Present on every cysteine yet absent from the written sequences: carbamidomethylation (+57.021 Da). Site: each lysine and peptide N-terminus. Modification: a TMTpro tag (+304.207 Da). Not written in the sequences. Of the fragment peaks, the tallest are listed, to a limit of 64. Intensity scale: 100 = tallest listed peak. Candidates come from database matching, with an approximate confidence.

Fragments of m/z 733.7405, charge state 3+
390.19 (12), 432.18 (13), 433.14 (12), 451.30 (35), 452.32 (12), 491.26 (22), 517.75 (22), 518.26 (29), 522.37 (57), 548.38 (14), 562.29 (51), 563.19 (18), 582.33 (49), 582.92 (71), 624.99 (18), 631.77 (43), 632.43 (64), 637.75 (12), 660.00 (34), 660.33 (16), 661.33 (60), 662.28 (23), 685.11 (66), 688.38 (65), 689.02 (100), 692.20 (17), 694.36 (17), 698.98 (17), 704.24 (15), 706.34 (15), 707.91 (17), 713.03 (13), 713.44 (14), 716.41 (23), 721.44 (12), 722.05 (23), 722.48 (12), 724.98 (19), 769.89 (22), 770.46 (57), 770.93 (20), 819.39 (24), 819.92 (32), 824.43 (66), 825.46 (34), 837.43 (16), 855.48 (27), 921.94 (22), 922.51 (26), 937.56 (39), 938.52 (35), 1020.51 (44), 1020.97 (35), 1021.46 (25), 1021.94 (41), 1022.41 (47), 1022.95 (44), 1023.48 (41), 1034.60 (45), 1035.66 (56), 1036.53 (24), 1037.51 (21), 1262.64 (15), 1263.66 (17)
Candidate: RLESFPEVLYVATGGTR (99%)
Mods: only the fixed ones; Bonds covered: 7 of 16; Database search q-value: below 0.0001; Organism: Streptomyces formicae; Stretches of unproven order: R1-P6, V8-L9, G14-R17
Marked peaks:
| m/z | ion |
|---|---|
| 824.43 | y8+ |
| 688.38 | b9++ |
| 661.33 | y7+ |
| 562.29 | y6+ |
| 582.33 | b7++ |
| 1034.60 | b6+ |
| 631.77 | y12++ or b8++ |
| 937.56 | y9+ or b5+ |
| 825.46 | y8+ 13C |
| 819.92 | b11++ |
| 855.48 | b12++ |
| 662.28 | y7+ 13C |
| 769.89 | b10++ |
| 491.26 | y5+ |
| 517.75 | b6++ |
| 563.19 | y6+ 13C |
| 1262.64 | y12+ or b8+ |
| 390.19 | y4+ |

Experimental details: Species: Streptomyces formicae. The sample: material: whole-cell biomass; medium: SFM agar; time: 5 days growth. Proteins were cut into peptides with trypsin. Instrument and fragmentation method: Orbitrap Eclipse, CID. Expect fragment mass errors of up to 0.5 m/z.